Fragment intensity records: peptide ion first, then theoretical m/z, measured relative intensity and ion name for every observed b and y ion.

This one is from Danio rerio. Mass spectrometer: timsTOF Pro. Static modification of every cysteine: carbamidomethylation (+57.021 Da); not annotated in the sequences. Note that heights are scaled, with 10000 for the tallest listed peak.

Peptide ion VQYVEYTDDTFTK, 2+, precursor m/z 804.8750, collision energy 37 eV
[
228.134 → 6602 b2
248.160 → 2075 y2
391.198 → 10000 b3
395.229 → 4812 y3
490.266 → 7925 b4
496.277 → 6509 y4
611.304 → 8960 y5
619.309 → 4246 b5
726.330 → 3867 y6
782.372 → 3020 b6
827.378 → 8960 y7
883.420 → 3679 b7
990.441 → 7549 y8
998.447 → 3113 b8
1119.484 → 6416 y9
1218.552 → 6318 y10
1381.616 → 2170 y11
]

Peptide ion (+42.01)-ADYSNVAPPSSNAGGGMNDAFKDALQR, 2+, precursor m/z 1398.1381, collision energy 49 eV
[
392.145 → 5669 b3
416.262 → 3333 y3
479.177 → 1833 b4
487.299 → 10000 y4
593.220 → 8667 b5
602.326 → 3667 y5
692.289 → 6499 b6
730.421 → 3501 y6
763.326 → 7500 b7
860.378 → 1500 b8
877.489 → 3501 y7
948.526 → 3501 y8
]

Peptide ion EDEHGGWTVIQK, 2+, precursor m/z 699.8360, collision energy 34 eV
[
275.171 → 5220 y2
374.119 → 10000 b3
388.255 → 7969 y3
487.324 → 1449 y4
511.178 → 9131 b4
568.200 → 4204 b5
588.372 → 5073 y5
625.221 → 5942 b6
774.451 → 2029 y6
811.301 → 6665 b7
831.472 → 7246 y7
888.494 → 7969 y8
912.348 → 1740 b8
1011.417 → 7969 b9
1025.553 → 5361 y9
1124.501 → 1884 b10
]

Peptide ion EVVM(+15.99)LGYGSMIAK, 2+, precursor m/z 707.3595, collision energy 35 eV
[
218.150 → 9805 y2
229.118 → 5488 b2
328.187 → 3726 b3
331.234 → 4509 y3
462.274 → 6470 y4
475.222 → 2354 b4
549.307 → 9414 y5
588.306 → 10000 b5
606.328 → 5884 y6
645.328 → 7256 b6
769.391 → 4902 y7
808.391 → 2744 b7
826.413 → 9214 y8
939.497 → 7451 y9
1086.532 → 6079 y10
]

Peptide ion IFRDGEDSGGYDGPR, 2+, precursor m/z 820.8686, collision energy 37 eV
[
261.160 → 3650 b2
329.193 → 10000 y3
417.261 → 3491 b3
532.288 → 1746 b4
718.352 → 2063 b6
721.326 → 2063 y7
808.358 → 4602 y8
833.379 → 2222 b7
920.411 → 1904 b8
923.385 → 2620 y9
1109.449 → 2222 y11
1224.476 → 1984 y12
1312.544 → 6826 b12
1380.578 → 2620 y13
]

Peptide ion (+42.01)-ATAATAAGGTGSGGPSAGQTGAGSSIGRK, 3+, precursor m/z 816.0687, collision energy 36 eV
[
286.140 → 6743 b3
357.177 → 4697 b4
360.235 → 6592 y3
458.225 → 10000 b5
529.262 → 5151 b6
559.799 → 682 y12^2+
560.352 → 2046 y5
600.299 → 2954 b7
647.383 → 3560 y6
657.320 → 1439 b8
687.360 → 2576 y15^2+
704.405 → 2424 y7
714.342 → 3711 b9
715.871 → 3257 y16^2+
787.898 → 682 y18^2+
816.408 → 4016 y19^2+
832.464 → 3408 y9
866.932 → 4395 y20^2+
872.411 → 682 b11
895.443 → 4319 y21^2+
923.954 → 7729 y22^2+
933.511 → 985 y10
959.443 → 2500 b12
959.472 → 8862 y23^2+
994.991 → 3789 y24^2+
1016.464 → 682 b13
1045.515 → 3635 y25^2+
1061.570 → 3257 y11
1073.486 → 682 b14
1081.033 → 1666 y26^2+
1116.552 → 1061 y27^2+
1118.591 → 682 y12
1167.076 → 4016 y28^2+
1257.571 → 682 b16
1276.660 → 757 y14
]

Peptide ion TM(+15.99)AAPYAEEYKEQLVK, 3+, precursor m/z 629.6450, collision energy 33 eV
[
246.181 → 2307 y2
249.090 → 4785 b2
320.127 → 7349 b3
359.265 → 940 y3
372.734 → 5557 y6^2+
391.165 → 7007 b4
454.266 → 10000 y7^2+
487.324 → 5640 y4
488.217 → 940 b5
518.787 → 4956 y8^2+
583.309 → 4529 y9^2+
616.366 → 1794 y5
618.827 → 4529 y10^2+
651.281 → 4102 b6
700.359 → 7949 y11^2+
700.806 → 5298 b12^2+
722.318 → 854 b7
744.461 → 3503 y6
748.885 → 4187 y12^2+
784.404 → 1282 y13^2+
819.922 → 2734 y14^2+
893.440 → 4016 y15^2+
907.525 → 1196 y7
980.403 → 1111 b9
1036.567 → 2478 y8
1165.610 → 2734 y9
1236.647 → 2820 y10
]

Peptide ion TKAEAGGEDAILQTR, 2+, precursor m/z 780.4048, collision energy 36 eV
[
230.150 → 3872 b2
276.167 → 5483 y2
301.187 → 6987 b3
404.225 → 5376 y3
430.230 → 2795 b4
501.267 → 10000 b5
517.309 → 7202 y4
558.288 → 3440 b6
615.310 → 5054 b7
630.393 → 3225 y5
701.430 → 2903 y6
744.352 → 2581 b8
816.457 → 3010 y7
859.379 → 2903 b9
930.416 → 968 b10
1002.521 → 2795 y9
1043.500 → 1183 b11
1059.543 → 968 y10
1130.580 → 5806 y11
1259.623 → 968 y12
1330.660 → 968 y13
]